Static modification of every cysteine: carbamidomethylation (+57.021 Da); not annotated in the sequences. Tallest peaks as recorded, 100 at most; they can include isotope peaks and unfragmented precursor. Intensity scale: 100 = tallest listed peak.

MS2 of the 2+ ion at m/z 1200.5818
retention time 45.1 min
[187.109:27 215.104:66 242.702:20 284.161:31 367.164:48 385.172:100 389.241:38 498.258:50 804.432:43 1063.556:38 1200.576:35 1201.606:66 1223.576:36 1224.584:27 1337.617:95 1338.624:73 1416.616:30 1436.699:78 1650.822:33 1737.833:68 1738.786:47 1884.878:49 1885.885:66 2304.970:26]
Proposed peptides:
- DVSTLFSDVVNCMQTSNIELK (0.90)
Modifications: only the fixed ones; Precursor mass error: +5.9 ppm; Share of listed intensity explained: 77%; Bond coverage: 9 of 20; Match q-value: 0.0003; Order not fixed by the main ion series: D1-V2, S3-L5, D8-V9, V10-N11, M13-Q14, T15-I18, E19-K21
Fragment annotation: 389.241 [y3] | 804.432 [y7] | 1063.556 [y9] | 1223.576 [y10] | 1436.699 [y12] | 1650.822 [y14] | 1737.833 [y15] | 1884.878 [y16] | 215.104 [b2] | 1337.617 [b12] | 385.172 [b4-H2O] | 498.258 [b5-H2O] | 187.109 [a2] | 1200.576 [precursor++] | 1224.584 [y10 13C] | 1338.624 [b12 13C] | 1885.885 [y16 13C]

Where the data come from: Sample conditions: organism: Plasmodium falciparum; strain: NF54; extract: streptavidin pull-down of biotinylated proteins; method: nanoLC-MS/MS Orbitrap Exploris 480 DDA positive mode. Proteins were digested with trypsin. Fragmentation used: HCD.